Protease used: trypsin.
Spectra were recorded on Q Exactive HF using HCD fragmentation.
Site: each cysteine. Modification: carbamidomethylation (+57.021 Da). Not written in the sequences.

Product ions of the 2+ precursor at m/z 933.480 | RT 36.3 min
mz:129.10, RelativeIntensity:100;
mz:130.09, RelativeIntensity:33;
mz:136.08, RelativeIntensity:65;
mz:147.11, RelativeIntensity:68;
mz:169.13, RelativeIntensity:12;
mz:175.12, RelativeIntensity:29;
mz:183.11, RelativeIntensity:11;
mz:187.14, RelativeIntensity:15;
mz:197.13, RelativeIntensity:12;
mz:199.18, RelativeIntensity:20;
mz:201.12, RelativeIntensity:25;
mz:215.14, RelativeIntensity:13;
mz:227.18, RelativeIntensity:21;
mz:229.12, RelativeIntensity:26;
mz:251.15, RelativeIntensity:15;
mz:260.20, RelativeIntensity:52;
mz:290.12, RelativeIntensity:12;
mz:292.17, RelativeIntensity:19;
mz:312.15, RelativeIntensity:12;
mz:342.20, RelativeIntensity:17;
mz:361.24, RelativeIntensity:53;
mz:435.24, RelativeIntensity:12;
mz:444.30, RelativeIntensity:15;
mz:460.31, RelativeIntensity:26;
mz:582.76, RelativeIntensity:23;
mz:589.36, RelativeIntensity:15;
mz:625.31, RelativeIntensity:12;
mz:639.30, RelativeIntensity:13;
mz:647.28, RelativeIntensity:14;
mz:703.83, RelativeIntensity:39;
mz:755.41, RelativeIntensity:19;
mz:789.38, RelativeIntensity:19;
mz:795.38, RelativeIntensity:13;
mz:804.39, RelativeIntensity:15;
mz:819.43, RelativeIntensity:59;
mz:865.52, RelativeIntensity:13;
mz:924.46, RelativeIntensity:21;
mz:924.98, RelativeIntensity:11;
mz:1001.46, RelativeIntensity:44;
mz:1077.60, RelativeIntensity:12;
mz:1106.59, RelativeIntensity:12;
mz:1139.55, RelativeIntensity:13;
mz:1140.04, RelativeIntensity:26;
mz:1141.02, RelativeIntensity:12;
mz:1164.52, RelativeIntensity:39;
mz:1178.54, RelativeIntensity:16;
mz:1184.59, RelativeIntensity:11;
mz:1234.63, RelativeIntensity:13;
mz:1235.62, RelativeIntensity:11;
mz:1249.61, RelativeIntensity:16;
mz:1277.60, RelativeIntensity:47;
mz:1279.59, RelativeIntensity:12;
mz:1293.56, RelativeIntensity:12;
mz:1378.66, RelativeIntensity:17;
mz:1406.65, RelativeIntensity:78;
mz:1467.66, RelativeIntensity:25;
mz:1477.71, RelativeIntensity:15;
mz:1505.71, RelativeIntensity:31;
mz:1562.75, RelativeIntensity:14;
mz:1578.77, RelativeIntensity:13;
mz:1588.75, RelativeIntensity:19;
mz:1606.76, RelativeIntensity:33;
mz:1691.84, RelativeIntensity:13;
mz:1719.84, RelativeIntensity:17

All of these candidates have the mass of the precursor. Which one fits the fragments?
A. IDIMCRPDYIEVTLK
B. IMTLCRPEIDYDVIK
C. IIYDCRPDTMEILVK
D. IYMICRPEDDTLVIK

Candidate A, IDIMCRPDYIEVTLK. Per candidate, the matched b and y ions number 18 for A, 4 for B, 3 for C and 7 for D.

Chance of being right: 0.99
Matched peaks: 129.10 y1-18, 130.09 y1-17, 136.08 imm Y, 147.11 y1, 187.14 TL-28 internal, 197.13 TL-18 internal, 201.12 a2, 215.14 TL internal, 229.12 b2, 260.20 y2, 342.20 b3, 361.24 y3, 460.31 y4, 582.76 b9(2+), 589.36 y5, 639.30 b10(2+), 703.83 b11(2+), 789.38 b6, 795.38 b13-17(2+), 1001.46 b8, 1164.52 b9, 1249.61 a10, 1277.60 b10, 1378.66 a11, 1406.65 b11, 1477.71 a12, 1505.71 b12, 1578.77 a13, 1588.75 b13-18, 1606.76 b13, 1691.84 a14, 1719.84 b14